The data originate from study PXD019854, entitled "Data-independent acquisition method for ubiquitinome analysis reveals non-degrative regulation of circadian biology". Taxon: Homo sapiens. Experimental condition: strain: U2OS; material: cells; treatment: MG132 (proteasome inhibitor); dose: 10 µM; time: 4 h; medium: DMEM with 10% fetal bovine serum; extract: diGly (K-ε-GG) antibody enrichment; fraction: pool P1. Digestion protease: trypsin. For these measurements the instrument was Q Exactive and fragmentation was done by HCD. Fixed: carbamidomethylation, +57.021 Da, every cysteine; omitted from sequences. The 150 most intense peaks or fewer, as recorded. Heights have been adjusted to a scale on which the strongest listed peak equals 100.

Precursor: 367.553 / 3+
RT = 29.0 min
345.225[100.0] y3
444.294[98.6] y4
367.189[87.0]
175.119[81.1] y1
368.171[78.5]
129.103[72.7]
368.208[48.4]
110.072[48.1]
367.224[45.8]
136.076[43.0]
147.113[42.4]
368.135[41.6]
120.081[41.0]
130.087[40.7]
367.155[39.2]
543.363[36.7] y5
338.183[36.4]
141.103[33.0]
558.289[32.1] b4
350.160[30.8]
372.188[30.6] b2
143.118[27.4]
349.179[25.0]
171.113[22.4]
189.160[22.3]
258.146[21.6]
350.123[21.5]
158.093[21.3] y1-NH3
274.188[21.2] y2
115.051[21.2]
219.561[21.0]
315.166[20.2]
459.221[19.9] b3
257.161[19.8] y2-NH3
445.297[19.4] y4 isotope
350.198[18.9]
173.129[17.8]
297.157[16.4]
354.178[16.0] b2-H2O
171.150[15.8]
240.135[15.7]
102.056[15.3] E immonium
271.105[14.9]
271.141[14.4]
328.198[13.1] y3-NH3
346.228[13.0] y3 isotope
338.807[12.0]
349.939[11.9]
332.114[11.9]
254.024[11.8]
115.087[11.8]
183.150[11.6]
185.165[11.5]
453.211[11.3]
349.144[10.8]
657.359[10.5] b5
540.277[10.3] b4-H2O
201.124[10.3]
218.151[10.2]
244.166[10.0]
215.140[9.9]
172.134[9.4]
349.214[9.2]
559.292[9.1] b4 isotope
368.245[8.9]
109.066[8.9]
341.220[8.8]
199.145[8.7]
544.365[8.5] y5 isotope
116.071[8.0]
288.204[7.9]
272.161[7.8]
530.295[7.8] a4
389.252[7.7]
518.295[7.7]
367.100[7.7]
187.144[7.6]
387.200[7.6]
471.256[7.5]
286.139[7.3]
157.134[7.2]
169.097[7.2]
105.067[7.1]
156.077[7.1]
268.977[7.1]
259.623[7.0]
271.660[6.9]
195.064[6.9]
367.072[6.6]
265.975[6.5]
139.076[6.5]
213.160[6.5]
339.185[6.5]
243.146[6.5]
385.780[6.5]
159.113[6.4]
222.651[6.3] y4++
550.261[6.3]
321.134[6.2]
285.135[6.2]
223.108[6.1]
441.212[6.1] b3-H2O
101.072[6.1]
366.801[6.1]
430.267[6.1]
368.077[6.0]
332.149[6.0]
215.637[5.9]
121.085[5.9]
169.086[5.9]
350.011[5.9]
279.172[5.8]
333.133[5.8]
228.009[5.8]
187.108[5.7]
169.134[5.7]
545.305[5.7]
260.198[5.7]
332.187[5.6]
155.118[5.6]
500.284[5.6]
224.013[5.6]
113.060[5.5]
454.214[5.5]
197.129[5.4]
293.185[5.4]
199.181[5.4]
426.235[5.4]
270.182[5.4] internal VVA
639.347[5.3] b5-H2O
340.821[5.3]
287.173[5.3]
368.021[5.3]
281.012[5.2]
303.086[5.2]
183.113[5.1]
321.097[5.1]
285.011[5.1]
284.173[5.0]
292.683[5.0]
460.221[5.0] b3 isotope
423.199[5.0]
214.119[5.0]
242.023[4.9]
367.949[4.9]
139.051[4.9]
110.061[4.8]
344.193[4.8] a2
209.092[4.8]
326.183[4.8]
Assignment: K[GG]ESVVVAVR
Certainty: confident
Mods: a diglycine remnant of ubiquitin on K1; Formula: C47H85N15O15; Protein: Diacylglycerol lipase-beta (DAGLB, Q8NCG7); Protein positions: 366-374